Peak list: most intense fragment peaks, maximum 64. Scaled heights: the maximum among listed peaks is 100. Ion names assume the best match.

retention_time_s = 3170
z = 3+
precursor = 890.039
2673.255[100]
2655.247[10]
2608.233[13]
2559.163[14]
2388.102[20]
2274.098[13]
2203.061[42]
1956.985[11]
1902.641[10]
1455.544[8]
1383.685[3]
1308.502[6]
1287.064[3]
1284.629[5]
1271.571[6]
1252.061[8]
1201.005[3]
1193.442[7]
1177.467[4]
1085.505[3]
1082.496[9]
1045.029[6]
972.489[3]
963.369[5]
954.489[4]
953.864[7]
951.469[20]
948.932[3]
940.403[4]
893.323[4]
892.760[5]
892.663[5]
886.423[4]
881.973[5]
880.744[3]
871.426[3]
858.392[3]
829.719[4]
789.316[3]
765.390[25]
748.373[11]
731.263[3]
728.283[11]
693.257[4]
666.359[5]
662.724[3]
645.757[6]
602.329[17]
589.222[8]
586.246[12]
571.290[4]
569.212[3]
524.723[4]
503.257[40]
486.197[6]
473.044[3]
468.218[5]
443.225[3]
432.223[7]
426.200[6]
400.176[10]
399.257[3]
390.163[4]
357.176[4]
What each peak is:
432.223 y3 +EQR
503.257 y4 +A
602.329 y5 +V
765.390 y6 +Y
951.469 y7 +W
1082.496 y8 +M
963.369 b8
1193.442 b10 +TE
1308.502 b11 +D
1455.544 b12 +F
728.283 b12^2+
748.373 y6-NH3
Top candidate: C(+39.99)RAENDYATEDFMMWYVAEQR (65%)
Neutral mass: 2667.095 Da

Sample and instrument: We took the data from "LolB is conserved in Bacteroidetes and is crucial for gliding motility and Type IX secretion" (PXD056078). Sample source (organism): Flavobacterium johnsoniae. Proteolysis was carried out with trypsin. Analysis was carried out on timsTOF Pro.